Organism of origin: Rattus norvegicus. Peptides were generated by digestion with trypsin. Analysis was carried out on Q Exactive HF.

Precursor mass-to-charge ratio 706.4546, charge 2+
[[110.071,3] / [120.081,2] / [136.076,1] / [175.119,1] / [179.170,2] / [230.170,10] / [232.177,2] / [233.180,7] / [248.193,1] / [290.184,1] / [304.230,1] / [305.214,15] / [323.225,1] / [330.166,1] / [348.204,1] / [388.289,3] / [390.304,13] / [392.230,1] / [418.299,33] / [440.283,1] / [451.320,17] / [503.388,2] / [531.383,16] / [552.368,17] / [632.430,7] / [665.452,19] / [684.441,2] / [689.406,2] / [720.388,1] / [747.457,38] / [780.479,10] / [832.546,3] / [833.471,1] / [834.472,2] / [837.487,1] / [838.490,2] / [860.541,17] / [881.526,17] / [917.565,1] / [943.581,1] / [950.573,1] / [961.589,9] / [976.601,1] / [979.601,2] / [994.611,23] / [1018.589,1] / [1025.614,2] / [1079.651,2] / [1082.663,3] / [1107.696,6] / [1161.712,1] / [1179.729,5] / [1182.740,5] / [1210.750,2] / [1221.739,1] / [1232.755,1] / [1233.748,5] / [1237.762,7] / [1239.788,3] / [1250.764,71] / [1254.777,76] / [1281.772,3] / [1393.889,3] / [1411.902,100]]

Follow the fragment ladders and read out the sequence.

Since the precursor at m/z 706.4546 has charge 2+, its neutral mass is 1410.895 Da.

y ions, from the C-terminus, starting at water plus a proton (19.018):
y1 451.320: +432.302 = K(+304.21)
y2 552.368: +101.048 = T
y3 665.452: +113.084 = L/I
y4 780.479: +115.027 = D
y5 881.526: +101.047 = T
y6 994.611: +113.085 = L/I
Spacing between the final y ion and MH+: 417.29 = L/I with the terminal +304.21

b ions: N-terminus first, starting mass one proton (1.007):
b1 418.299: +417.292 = L/I with the terminal +304.21
b2 531.383: +113.084 = L/I
b3 632.430: +101.047 = T
b4 747.457: +115.027 = D
b5 860.541: +113.084 = L/I
b6 961.589: +101.048 = T
From the final b ion to the whole peptide (MH+ minus water): 432.30 = K(+304.21)

Assigned peptide (tmtpro)-ILTDITK(tmtpro), theoretical mass 1410.894 Da. The ladders do not distinguish L from I.

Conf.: very strong, 99%
Ions assigned: 1411.902 -> prec | 747.457 -> b4 | 418.299 -> b1 | 994.611 -> y6 | 665.452 -> y3 | 552.368 -> y2 | 881.526 -> y5 | 451.320 -> y1 | 860.541 -> b5 | 531.383 -> b2 | 305.214 -> tag ion | 390.304 -> a1 | 780.479 -> y4 | 961.589 -> b6 | 632.430 -> b3 | 832.546 -> a5 | 503.388 -> a2 | 976.601 -> y6-H2O | 943.581 -> b6-H2O | 330.166 -> int LTD